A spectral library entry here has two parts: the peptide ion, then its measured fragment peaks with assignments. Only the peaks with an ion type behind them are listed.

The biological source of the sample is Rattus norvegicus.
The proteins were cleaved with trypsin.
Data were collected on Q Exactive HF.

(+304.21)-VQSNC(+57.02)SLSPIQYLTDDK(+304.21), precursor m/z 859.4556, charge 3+
136.076=9 [immonium Y]
183.149=24 [PI-28 internal]
185.092=4 [SP internal]
211.144=14 [PI internal]
264.135=7 [QY-28 internal]
292.129=7 [QY internal]
298.176=5 [LSP internal]
305.215=10 [cleaved tag]
339.203=38 [PIQ internal]
404.283=18 [b_1]
405.213=5 [IQY internal]
451.320=33 [y_1]
502.267=10 [PIQY internal]
532.342=25 [b_2]
566.347=31 [y_2]
619.374=11 [b_3]
715.406=9 [b_4-18]
733.417=26 [b_4]
764.412=6 [y_4-18]
782.422=88 [y_4]
865.452=6 [a_5]
877.496=6 [y_5-18]
893.447=31 [b_5]
895.506=43 [y_5]
952.485=5 [a_6]
962.467=21 [b_6-18]
980.479=37 [b_6]
1040.559=5 [y_6-18]
1058.570=35 [y_6]
1065.569=12 [a_7]
1075.551=19 [b_7-18]
1093.564=47 [b_7]
1152.601=12 [a_8]
1162.582=41 [b_8-18]
1168.617=6 [y_7-18]
1169.603=9 [y_7-17]
1180.595=100 [b_8]
1186.629=11 [y_7]
1259.636=4 [b_9-18]
1277.648=4 [b_9]
1390.733=10 [b_10]
1396.766=16 [y_9]
1518.794=4 [b_11]
1681.856=9 [b_12]
Posterior probability: 99%

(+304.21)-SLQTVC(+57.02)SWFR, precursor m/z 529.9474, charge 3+
120.081=7 [immonium F]
158.092=3 [y_1-17]
159.092=10 [immonium W]
175.119=17 [y_1]
220.075=2 [C(+57.02)S-28 internal]
246.124=2 [y_3-17^2]
248.070=5 [C(+57.02)S internal]
274.119=3 [SW internal]
305.160=9 [y_2-17]
305.214=5 [cleaved tag]
322.187=8 [y_2]
364.252=3 [a_1]
392.246=40 [b_1]
416.139=4 [C(+57.02)SW-18 internal]
434.149=4 [C(+57.02)SW internal]
477.336=8 [a_2]
487.320=6 [b_2-18]
491.240=4 [y_3-17]
505.331=48 [b_2]
508.267=10 [y_3]
595.299=28 [y_4]
605.394=4 [a_3]
633.389=34 [b_3]
706.444=2 [a_4]
716.426=27 [b_4-18]
734.437=20 [b_4]
737.319=4 [y_5-18]
738.302=6 [y_5-17]
755.329=100 [y_5]
854.397=21 [y_6]
955.445=23 [y_7]
Posterior probability: 99%